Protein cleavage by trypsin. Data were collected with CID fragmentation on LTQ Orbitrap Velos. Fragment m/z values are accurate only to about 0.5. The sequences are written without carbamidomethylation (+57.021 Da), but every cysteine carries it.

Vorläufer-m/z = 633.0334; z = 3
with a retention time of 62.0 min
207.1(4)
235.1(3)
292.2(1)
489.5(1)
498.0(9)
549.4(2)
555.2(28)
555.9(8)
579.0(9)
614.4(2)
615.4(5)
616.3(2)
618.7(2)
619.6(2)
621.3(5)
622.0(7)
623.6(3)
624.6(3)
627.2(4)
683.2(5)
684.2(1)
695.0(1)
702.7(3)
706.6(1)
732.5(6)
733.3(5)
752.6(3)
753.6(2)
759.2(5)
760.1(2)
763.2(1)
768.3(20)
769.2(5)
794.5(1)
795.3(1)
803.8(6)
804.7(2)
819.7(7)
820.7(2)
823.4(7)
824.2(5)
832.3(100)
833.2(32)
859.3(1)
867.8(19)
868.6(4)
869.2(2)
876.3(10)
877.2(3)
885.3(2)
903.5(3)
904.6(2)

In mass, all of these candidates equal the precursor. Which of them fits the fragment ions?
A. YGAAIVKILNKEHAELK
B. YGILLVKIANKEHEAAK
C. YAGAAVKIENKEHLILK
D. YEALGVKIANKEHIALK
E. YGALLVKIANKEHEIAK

It's C: YAGAAVKIENKEHLILK. Ion types: b and y; matched: 6 for A, 7 for B, 17 for C, 3 for D and 4 for E.

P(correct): 99%
Fragment annotation: [(623.6, "y5"), (752.6, "y6"), (498.0, "y8++"), (683.2, "y11++"), (732.5, "y12++"), (768.3, "y13++"), (803.8, "y14++"), (832.3, "y15++"), (555.2, "y15+++"), (867.8, "y16++"), (579.0, "y16+++"), (235.1, "b2"), (903.5, "b9"), (819.7, "b15++"), (876.3, "b16++"), (207.1, "a2"), (627.2, "p-H2O+++"), (753.6, "y6 isotope"), (904.6, "b9 isotope")]